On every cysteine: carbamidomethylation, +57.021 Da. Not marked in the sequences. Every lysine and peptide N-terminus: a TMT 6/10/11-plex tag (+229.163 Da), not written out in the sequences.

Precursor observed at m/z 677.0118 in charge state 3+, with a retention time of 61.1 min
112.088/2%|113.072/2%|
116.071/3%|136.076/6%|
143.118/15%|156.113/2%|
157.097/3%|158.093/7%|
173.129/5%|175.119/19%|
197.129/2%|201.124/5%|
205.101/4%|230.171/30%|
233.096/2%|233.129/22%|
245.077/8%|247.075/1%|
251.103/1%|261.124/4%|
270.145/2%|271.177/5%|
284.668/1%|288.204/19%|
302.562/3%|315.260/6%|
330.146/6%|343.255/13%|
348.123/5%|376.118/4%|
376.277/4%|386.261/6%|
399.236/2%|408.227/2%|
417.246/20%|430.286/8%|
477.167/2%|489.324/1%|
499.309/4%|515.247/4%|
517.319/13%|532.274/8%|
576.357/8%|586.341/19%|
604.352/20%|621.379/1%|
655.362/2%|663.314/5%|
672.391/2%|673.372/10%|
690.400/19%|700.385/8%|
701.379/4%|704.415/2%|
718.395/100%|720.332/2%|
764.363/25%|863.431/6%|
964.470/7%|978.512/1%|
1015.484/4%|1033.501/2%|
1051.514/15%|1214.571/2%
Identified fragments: y1 at 175.119, y2 at 288.204, y3 at 417.246, y4 at 532.274, y5 at 663.314, y6 at 764.363, y7 at 863.431, y8 at 964.470, y9 at 1051.514, y10 at 1214.571, b1 at 343.255, b2 at 430.286, b3 at 517.319, b4 at 604.352, b5 at 718.395, b7 at 978.512, y1-NH3 at 158.093, y2-NH3 at 271.177, y3-H2O at 399.236, y4-NH3 at 515.247, y9-H2O at 1033.501, b3-H2O at 499.309, b4-H2O at 586.341, b5-H2O at 700.385, a1 at 315.260, a3 at 489.324, a4 at 576.357, a5 at 690.400, internal TV-CO at 173.129, internal TV at 201.124, internal TM-CO at 205.101, internal TM at 233.096, internal PY-CO at 233.129, internal DE at 245.077, internal MD at 247.075, internal YS at 251.103, internal PY at 261.124, internal TMD at 348.123, internal MDE at 376.118, internal TMDE at 477.167, Imm-R-NH3 at 112.088, Imm-Y at 136.076, tag ion at 230.171
Proposed sequence: ISSSNPYSTVTMDELR
Posterior probability: 99%
Monoisotopic mass: 2028.0037 Da | Share of listed intensity explained: 86% | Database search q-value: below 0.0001 | Protein: Alpha-actinin-2 (Actn2, Q9JI91) | Location: 593-608 | Taxon: Mus musculus | Precursor neutral mass: 2028.014 Da

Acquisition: Source species: Mus musculus. Recorded for this sample: material: skeletal muscle. The proteins underwent trypsin digestion. Spectra from Q Exactive HF.